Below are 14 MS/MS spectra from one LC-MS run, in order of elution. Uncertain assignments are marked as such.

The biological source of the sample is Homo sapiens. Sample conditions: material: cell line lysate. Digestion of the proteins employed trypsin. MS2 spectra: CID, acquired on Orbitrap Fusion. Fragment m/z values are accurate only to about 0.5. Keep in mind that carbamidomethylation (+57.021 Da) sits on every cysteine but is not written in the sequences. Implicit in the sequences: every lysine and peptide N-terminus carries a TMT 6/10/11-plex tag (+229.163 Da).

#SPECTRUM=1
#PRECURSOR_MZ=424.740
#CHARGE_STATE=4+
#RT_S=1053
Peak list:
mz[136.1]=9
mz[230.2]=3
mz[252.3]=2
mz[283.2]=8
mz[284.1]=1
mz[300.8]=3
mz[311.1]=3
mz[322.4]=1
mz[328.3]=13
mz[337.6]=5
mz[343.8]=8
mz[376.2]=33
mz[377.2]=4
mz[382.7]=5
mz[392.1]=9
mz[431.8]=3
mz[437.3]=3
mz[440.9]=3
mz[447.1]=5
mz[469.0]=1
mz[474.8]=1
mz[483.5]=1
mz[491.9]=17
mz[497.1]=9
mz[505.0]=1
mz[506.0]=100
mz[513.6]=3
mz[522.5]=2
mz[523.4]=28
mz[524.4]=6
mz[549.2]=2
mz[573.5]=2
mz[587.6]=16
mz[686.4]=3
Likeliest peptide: IDYFLEYFK
How sure: 0.90
Peaks accounted for:
b6(2+)	506.0
y1	376.2
y2	523.4
b7(2+)	587.6
imm. Y	136.1
b6-H2O(2+)	497.1
y3(2+)	343.8
y2 isotope	524.4
y1 isotope	377.2
y3	686.4

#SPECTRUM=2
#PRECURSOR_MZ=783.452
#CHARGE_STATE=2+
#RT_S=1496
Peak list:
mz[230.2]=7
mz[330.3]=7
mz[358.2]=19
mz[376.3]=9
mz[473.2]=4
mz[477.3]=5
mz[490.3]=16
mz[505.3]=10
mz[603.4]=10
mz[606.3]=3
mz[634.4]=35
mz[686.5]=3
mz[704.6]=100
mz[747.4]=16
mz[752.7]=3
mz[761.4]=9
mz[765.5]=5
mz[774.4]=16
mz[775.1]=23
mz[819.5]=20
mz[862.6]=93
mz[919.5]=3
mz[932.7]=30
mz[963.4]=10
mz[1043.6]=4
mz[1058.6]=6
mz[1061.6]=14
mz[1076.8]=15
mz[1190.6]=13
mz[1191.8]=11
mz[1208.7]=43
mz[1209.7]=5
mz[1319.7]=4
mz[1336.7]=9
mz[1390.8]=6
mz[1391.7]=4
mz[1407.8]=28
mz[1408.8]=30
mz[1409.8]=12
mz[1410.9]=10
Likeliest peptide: QFELDTLNK
How sure: 0.99
Peaks accounted for:
y4	704.6
b5	862.6
y8	1208.7
b3	634.4
y6	932.7
y5	819.5
b1	358.2
y2	490.3
precursor-H2O(2+)	774.4
b4	747.4
b7	1076.8
y7	1061.6
b8	1190.6
b8 isotope	1191.8
b2	505.3
b6	963.4
y3	603.4
y1	376.3
a1	330.3
b7-H2O	1058.6
a2	477.3
y8 isotope	1209.7
y7-H2O	1043.6
y2-NH3	473.2
a3	606.3
y4-H2O	686.5

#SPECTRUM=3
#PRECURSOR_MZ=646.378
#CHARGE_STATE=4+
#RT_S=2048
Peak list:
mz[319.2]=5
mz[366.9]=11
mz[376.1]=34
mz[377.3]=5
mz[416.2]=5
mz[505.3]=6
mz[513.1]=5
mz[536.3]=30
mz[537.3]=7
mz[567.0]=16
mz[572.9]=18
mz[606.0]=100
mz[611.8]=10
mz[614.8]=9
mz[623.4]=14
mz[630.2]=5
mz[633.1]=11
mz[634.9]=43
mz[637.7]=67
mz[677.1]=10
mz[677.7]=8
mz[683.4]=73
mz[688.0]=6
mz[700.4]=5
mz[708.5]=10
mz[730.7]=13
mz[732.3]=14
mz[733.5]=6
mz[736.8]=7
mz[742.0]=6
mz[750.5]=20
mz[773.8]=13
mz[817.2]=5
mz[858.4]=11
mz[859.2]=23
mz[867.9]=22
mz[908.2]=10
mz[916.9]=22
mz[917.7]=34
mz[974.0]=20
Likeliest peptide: NKPLISYVGDSTVLTCK
How sure: 0.99
Peaks accounted for:
y3 or b7(2+)	637.7
y1	376.1
y2	536.3
b12(2+)	867.9
b13(2+)	916.9
b14(2+)	974.0
y4	750.5
b10(2+)	773.8
b13-H2O(2+)	908.2
y2 isotope	537.3
y1 isotope	377.3
y3(2+)	319.2
b11(2+)	817.2
b5(2+)	513.1

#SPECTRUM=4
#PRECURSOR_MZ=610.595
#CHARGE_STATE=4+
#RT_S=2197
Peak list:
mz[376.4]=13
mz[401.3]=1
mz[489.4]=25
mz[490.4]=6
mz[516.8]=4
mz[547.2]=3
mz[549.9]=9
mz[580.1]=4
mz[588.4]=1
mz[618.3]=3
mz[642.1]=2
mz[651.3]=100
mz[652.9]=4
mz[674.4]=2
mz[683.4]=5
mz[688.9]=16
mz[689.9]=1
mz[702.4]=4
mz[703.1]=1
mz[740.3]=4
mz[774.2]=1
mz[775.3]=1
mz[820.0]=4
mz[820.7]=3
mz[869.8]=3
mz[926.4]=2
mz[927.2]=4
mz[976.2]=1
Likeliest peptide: IFHPNVGANGEICVNVLK
How sure: 0.90
Peaks accounted for:
y2	489.4
y1	376.4
b11(2+)	683.4
b13(2+)	820.0
y4	702.4
b11-H2O(2+)	674.4

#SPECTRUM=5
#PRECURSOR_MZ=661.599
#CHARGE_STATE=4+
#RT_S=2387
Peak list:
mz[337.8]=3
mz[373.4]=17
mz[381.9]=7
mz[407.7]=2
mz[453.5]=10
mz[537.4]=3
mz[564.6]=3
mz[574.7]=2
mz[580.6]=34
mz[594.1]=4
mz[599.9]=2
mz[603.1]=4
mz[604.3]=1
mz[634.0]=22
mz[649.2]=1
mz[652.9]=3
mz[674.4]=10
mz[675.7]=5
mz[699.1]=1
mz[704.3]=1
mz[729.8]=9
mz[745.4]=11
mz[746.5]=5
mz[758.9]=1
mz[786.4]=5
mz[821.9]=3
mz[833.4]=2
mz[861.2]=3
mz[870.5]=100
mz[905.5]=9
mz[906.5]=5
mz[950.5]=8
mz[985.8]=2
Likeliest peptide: IPYAACPAICVANTHLLYNPR
How sure: 0.90
Peaks accounted for:
y15(3+)	580.6
y16(3+)	634.0
b5(2+)	373.4
b5	745.4
b4	674.4
b6(2+)	453.5
b6	905.5
b5 isotope	746.5
b6 isotope	906.5
y9(2+)	564.6
y10(2+)	599.9

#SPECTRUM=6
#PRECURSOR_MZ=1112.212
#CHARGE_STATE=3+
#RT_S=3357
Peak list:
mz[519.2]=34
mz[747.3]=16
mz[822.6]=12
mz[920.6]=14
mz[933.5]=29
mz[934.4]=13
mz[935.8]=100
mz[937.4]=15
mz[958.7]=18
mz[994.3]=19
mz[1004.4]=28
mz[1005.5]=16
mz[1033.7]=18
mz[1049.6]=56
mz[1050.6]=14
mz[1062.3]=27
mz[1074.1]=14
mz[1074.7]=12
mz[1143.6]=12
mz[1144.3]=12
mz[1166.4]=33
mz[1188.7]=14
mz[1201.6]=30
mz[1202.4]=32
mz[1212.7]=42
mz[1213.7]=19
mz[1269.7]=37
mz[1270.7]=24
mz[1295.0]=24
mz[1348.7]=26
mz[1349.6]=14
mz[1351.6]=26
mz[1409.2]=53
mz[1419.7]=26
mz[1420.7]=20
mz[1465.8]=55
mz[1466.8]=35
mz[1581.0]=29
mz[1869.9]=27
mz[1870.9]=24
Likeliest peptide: EIFTSLEYGPVPESHACALAWLDTQDR
How sure: 0.99
Peaks accounted for:
y16(2+)	935.8
b7	1049.6
b11	1465.8
b23(2+)	1409.2
b8	1212.7
b9	1269.7
b11 isotope	1466.8
y4	519.2
b19(2+)	1166.4
b20(2+)	1201.6
b26(2+)	1581.0
y7	933.5
y8	1004.4
y19(2+)	1062.3
y16	1869.9
b22(2+)	1351.6
y11	1348.7
y12	1419.7
y16 isotope	1870.9
b9 isotope	1270.7
b21(2+)	1295.0
y12 isotope	1420.7
b8 isotope	1213.7
b16(2+)	994.3
y18(2+)	1033.7
b15(2+)	958.7
y6	747.3
y8 isotope	1005.5
b7 isotope	1050.6
y11 isotope	1349.6
b17(2+)	1074.1
b6	920.6
y10	1188.7
y7 isotope	934.4
y20(2+)	1143.6
y14(2+)	822.6

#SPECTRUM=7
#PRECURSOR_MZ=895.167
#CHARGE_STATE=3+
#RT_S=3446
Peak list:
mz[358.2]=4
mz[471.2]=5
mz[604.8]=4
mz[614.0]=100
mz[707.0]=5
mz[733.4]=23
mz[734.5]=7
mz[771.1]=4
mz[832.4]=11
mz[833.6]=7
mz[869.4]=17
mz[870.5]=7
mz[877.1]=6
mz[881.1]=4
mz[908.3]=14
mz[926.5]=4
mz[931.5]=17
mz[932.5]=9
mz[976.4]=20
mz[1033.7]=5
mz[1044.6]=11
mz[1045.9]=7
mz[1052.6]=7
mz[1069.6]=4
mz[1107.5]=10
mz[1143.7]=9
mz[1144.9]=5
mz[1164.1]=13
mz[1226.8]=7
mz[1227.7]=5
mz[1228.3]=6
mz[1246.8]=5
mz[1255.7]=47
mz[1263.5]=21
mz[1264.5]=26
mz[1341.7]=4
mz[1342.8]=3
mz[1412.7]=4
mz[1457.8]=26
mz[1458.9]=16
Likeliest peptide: QLFDVVIVQADKPSFFTDR
How sure: 0.99
Peaks accounted for:
y8(2+)	614.0
b18(2+)	1255.7
b11	1457.8
b4	733.4
y15(2+)	976.4
y7	869.4
b6	931.5
b11 isotope	1458.9
b12(2+)	908.3
y18(2+)	1164.1
b5	832.4
b7	1044.6
y17(2+)	1107.5
b8	1143.7
b6 isotope	932.5
y8	1226.8
y7 isotope	870.5
b4 isotope	734.5
y13(2+)	877.1
y8 isotope	1227.7
b8 isotope	1144.9
b2	471.2
y16(2+)	1033.7
y10(2+)	707.0
y11(2+)	771.1
y9	1341.7
b1	358.2
y14(2+)	926.5
y10	1412.7

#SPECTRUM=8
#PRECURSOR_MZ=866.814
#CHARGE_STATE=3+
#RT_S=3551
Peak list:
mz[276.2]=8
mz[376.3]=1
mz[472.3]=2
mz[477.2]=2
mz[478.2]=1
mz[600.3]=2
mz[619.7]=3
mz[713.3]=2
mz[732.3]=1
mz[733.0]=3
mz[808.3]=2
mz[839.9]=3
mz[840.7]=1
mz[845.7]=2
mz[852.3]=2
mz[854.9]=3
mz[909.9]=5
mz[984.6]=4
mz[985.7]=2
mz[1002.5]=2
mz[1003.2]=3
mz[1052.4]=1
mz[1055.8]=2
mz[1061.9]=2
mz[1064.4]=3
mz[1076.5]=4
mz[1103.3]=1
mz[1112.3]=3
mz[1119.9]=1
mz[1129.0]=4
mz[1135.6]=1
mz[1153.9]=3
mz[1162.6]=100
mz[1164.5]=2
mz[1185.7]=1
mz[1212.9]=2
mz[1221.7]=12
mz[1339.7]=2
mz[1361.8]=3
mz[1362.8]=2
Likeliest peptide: LEQITGLPRPEIIQWFGDTR
How sure: 0.99
Peaks accounted for:
b18(2+)	1162.6
y2	276.2
b14(2+)	909.9
y19(2+)	1129.0
b16(2+)	1076.5
b7	984.6
b9(2+)	619.7
y11	1361.8
b13(2+)	845.7
y11 isotope	1362.8
b7 isotope	985.7

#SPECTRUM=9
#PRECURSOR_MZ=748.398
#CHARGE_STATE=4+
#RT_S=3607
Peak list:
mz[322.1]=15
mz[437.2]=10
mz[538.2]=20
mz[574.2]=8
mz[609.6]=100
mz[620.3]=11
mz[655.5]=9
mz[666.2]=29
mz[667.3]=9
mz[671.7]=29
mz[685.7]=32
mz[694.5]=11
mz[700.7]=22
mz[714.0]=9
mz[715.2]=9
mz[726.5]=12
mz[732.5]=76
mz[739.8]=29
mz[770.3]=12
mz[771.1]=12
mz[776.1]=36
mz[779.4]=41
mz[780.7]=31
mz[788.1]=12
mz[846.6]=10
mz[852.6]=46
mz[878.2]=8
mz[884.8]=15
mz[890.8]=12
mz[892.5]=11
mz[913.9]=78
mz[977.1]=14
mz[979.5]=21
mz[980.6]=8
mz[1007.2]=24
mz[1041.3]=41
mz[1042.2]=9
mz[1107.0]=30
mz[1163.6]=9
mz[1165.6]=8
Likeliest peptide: GLHLYGTQGNVGLTNAWSIIQTDFR
How sure: 0.99
Peaks accounted for:
b16(2+)	913.9
y6	779.4
b11(2+)	685.7
b19(2+)	1107.0
y5	666.2
y8	979.5
y4	538.2
y2	322.1
b13(2+)	770.3
y12(2+)	726.5
y7	892.5
y3	437.2
b12(2+)	714.0
y5 isotope	667.3
y9	1165.6
b15(2+)	878.2
y8 isotope	980.6

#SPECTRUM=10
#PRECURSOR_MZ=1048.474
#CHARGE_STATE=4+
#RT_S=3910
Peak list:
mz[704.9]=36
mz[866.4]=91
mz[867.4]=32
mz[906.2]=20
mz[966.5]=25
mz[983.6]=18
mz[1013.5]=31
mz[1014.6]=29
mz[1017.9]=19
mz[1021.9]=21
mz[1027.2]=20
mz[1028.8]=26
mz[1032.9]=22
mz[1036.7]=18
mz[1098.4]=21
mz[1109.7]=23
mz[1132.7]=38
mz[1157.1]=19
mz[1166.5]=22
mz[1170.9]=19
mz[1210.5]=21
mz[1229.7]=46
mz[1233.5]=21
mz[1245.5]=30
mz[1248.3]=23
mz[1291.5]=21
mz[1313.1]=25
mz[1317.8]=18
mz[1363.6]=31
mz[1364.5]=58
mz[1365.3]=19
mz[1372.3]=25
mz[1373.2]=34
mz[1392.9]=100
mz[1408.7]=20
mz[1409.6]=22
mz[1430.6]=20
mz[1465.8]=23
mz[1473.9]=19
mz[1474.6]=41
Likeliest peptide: WENTGDAELYGPFTSAQMQTWVSEGYFPDGVYCR
How sure: 0.60
Could also be: something unlisted [0.40]
Peaks accounted for:
y7	866.4
b8	1132.7
b10(2+)	704.9
y7 isotope	867.4
y8	1013.5
y23(2+)	1363.6
b9	1245.5
b21-H2O(2+)	1313.1
b11	1465.8
b10 isotope	1409.6
y10	1233.5
b10	1408.7
y25(2+)	1473.9

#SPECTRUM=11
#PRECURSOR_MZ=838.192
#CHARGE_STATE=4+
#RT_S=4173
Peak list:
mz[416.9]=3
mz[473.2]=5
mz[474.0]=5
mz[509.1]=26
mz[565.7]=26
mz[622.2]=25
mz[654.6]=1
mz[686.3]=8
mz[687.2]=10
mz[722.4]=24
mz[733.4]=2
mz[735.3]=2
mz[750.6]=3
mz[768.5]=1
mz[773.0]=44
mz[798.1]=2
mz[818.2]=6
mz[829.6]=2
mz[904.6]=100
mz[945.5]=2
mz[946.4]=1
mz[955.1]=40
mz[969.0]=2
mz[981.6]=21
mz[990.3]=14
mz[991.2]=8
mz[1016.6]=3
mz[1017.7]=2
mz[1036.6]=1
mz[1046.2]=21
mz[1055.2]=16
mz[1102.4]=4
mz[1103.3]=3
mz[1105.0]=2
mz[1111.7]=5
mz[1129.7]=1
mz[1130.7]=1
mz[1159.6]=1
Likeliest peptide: M[Oxidation]GVEAVIALLEATPDTPACVVSLNGNHAVR
How sure: 0.60
Could also be: something unlisted [0.40]
Peaks accounted for:
b9(2+)	565.7
b8(2+)	509.1
b10(2+)	622.2
y19(2+)	990.3
b8	1016.6
b8 isotope	1017.7

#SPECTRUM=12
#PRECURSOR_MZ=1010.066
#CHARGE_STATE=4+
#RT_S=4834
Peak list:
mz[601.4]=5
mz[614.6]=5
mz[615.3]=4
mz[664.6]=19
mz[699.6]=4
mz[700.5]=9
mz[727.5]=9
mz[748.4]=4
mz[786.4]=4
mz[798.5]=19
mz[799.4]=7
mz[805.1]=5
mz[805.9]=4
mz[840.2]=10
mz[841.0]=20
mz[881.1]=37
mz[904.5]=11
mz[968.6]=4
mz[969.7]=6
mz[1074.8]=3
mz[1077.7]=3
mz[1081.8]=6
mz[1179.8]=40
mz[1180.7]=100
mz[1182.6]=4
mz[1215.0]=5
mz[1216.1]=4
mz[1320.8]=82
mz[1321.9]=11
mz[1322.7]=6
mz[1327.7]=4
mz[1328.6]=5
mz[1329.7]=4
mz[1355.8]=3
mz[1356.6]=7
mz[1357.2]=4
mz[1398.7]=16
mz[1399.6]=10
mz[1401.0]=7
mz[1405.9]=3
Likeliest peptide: SEPALAPADFVAPLAPLPIPSNLFVPTPVSSVRPQGR
How sure: 0.90
Peaks accounted for:
y22(2+)	1179.8
b11(2+)	664.6
b6	798.5
b12	1398.7
y26(3+)	904.5
b12 isotope	1399.6
b5	727.5
y18(2+)	969.7
b11	1327.7
y9-NH3	968.6
y26(2+)	1355.8

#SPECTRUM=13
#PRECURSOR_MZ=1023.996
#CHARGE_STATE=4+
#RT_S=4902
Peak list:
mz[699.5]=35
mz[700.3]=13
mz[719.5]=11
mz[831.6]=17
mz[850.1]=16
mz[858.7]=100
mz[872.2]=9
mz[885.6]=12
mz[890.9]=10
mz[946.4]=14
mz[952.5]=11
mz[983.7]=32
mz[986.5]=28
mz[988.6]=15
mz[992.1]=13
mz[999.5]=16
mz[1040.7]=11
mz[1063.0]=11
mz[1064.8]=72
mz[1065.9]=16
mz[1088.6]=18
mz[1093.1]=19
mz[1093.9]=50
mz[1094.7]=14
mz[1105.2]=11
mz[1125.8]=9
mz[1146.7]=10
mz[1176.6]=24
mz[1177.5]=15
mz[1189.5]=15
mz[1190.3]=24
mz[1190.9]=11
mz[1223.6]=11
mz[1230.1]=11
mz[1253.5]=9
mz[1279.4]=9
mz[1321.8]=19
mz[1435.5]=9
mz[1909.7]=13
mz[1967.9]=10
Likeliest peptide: DNMEEDNVEESEEEGPWEPPVLPILTWPVLQSR
How sure: 0.90
Peaks accounted for:
y15(2+)	858.7
y18(2+)	1064.8
y6	699.5
b15(2+)	983.7
y8	986.5
b8	1176.6
y19(2+)	1093.1
b8 isotope	1177.5
b18(2+)	1189.5
b6-NH3	946.4
y7	885.6
b4	719.5

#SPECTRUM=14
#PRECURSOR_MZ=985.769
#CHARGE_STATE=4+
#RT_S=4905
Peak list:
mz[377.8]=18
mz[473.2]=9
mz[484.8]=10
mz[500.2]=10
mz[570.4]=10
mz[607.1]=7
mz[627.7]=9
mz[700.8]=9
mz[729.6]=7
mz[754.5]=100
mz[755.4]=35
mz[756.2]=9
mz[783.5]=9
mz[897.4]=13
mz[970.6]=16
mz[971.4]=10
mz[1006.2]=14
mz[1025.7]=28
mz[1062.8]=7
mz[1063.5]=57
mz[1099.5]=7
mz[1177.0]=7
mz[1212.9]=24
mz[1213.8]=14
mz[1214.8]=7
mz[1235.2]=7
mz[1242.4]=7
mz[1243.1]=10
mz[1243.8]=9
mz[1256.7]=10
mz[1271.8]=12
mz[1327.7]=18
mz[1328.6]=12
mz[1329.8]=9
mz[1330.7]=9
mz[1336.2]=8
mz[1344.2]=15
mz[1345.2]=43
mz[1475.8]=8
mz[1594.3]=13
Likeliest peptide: QLQAINAMIDPDGTLEALNNMGFPSAMLPSPPK
How sure: 0.90
Peaks accounted for:
y5	754.5
y5 isotope	755.4
y5(2+)	377.8
b10	1327.7
b16(2+)	970.6
b23(2+)	1344.2
b17(2+)	1006.2
b6	897.4
b28(2+)	1594.3
b10 isotope	1328.6
y3	570.4
b7(2+)	484.8
b5	783.5
y11(2+)	700.8
y2	473.2
y10(2+)	627.7
b9(2+)	607.1
b18(2+)	1062.8
y12(2+)	729.6
b8	1099.5
b21(2+)	1242.4
b20(2+)	1177.0